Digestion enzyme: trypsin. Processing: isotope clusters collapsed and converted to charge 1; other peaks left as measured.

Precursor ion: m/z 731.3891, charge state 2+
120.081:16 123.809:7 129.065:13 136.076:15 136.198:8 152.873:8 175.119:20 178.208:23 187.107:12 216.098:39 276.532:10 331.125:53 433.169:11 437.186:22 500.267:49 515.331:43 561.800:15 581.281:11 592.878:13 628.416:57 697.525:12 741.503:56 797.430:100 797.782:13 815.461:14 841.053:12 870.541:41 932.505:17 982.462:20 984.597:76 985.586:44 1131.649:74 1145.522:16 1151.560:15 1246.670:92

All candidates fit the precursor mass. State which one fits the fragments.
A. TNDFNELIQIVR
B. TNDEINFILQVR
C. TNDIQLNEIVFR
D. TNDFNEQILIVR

A (TNDFNELIQIVR).

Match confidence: 99%
Identified fragments:
120.081 → imm. F
175.119 → y1
216.098 → b2
331.125 → b3
515.331 → y4
628.416 → y5
741.503 → y6
870.541 → y7
984.597 → y8
1131.649 → y9
1246.670 → y10